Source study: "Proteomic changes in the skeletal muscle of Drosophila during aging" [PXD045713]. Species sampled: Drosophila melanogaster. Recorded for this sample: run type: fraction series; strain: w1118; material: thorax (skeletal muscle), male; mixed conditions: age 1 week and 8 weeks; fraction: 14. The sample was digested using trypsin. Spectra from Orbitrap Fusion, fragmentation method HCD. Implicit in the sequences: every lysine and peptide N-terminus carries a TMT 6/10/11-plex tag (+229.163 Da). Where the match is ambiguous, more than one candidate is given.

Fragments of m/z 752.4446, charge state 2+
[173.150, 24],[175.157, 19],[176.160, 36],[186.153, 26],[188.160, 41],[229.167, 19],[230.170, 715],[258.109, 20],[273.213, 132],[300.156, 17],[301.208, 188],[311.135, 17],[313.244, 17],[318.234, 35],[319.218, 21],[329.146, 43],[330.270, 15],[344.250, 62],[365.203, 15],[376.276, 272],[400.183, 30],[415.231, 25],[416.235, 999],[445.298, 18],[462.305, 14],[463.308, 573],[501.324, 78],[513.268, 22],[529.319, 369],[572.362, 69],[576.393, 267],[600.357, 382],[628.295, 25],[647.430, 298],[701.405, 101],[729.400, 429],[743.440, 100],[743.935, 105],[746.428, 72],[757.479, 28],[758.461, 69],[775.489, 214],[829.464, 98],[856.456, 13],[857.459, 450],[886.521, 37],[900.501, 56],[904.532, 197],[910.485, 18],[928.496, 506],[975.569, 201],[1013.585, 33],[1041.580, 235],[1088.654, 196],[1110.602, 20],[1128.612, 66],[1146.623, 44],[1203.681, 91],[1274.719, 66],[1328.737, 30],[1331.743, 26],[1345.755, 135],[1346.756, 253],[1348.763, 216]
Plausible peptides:
  ADLAEQAISK (99%)
Modifications: only the fixed ones | Molecular formula: C60[13C]8H116N14[15N]2O21 | Error: +2.4 ppm | Explained intensity: 86% | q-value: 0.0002
Labelled peaks: [(376.28, "y1"), (463.31, "y2"), (576.39, "y3"), (647.43, "y4"), (775.49, "y5"), (904.53, "y6"), (975.57, "y7"), (1088.65, "y8"), (1203.68, "y9"), (301.21, "b1"), (416.24, "b2"), (529.32, "b3"), (600.36, "b4"), (729.40, "b5"), (857.46, "b6"), (928.50, "b7"), (1041.58, "b8"), (1128.61, "b9"), (445.30, "y2-H2O"), (757.48, "y5-H2O"), (758.46, "y5-NH3"), (886.52, "y6-H2O"), (910.49, "b7-H2O"), (1110.60, "b9-H2O"), (273.21, "a1"), (501.32, "a3"), (572.36, "a4"), (701.41, "a5"), (829.46, "a6"), (900.50, "a7"), (1013.59, "a8"), (743.44, "prec-H2O^2"), (743.94, "prec-NH3^2"), (258.11, "int(EQ)"), (300.16, "int(DLA)"), (311.14, "int(AEQ-H2O)"), (329.15, "int(AEQ)"), (400.18, "int(AEQA)"), (230.17, "intact tag")]